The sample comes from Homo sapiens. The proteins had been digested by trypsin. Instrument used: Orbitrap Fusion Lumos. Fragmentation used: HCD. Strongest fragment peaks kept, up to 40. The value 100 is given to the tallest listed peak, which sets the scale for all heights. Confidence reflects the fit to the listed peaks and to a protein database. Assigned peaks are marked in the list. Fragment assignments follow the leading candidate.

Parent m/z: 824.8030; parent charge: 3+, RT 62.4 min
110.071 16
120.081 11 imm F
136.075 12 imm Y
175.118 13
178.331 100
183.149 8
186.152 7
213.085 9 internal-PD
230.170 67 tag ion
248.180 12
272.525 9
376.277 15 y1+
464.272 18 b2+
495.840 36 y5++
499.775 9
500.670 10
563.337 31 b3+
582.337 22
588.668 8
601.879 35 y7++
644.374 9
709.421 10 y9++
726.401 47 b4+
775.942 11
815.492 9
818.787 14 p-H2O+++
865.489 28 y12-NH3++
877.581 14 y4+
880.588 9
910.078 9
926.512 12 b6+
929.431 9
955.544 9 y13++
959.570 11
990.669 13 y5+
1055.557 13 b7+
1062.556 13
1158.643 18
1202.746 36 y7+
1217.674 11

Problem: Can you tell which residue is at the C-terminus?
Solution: It is lysine (K).

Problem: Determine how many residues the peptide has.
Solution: Peptide length = 16 residues.

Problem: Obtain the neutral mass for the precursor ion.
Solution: That works out to 2471.387 Da: (m/z − 1.00728) × 3.

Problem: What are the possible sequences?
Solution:
1. (+229.16)-FSVYVTESQPDLSGK(+229.16)K(+229.16), probability 99%

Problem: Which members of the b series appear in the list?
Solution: b2, b3, b4, b6 and b7.

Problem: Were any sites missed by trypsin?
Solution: 1, after K15.

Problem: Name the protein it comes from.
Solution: Translation initiation factor eIF2B subunit alpha (EIF2B1, Q14232), residues 148 to 163.

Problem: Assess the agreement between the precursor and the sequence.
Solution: m/z (calc) = 824.8033; error = -0.3 ppm.